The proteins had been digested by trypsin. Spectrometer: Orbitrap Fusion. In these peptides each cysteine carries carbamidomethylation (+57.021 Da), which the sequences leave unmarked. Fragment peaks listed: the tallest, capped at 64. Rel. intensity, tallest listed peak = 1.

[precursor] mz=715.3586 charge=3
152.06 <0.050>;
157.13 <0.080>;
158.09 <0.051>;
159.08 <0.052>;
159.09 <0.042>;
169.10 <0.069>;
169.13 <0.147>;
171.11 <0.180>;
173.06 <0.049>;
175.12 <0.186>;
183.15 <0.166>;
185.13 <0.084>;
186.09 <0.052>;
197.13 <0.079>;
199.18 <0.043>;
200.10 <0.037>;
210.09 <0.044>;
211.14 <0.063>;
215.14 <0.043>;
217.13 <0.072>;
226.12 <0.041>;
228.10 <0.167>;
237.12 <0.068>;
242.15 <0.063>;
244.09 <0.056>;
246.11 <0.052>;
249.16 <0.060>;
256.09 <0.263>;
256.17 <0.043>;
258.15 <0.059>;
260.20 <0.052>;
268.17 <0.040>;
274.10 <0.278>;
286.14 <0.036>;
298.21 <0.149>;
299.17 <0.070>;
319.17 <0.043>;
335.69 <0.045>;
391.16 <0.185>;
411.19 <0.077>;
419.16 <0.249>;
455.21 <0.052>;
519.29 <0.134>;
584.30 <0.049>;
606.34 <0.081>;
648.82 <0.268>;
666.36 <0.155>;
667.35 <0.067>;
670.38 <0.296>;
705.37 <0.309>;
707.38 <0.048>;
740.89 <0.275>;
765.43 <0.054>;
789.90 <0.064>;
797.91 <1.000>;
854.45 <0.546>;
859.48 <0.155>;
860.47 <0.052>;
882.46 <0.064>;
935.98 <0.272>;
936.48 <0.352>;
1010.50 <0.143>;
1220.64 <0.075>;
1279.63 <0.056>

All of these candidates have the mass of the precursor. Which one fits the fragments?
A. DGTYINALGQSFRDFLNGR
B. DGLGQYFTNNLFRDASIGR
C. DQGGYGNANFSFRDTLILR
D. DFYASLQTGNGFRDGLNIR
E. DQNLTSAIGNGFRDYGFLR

The answer is DGTYINALGQSFRDFLNGR, option A.

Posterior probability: 0.90
Labelled peaks: 157.13: int AL-CO, 158.09: y1-NH3+, 159.08: int GT, 171.11: int LG, 173.06: b2+, 175.12: y1+, 185.13: int AL, 186.09: int NA, 242.15: int ALG, 246.11: a3+, 256.09: b3-H2O+, 274.10: b3+, 299.17: int INA, 419.16: b4-H2O+, 606.34: y5+, 648.82: y11++, 705.37: y12++, 740.89: y13++, 797.91: y14++, 854.45: y15++, 935.98: y16++, 936.48: y16++ 13C, 1279.63: y11-NH3+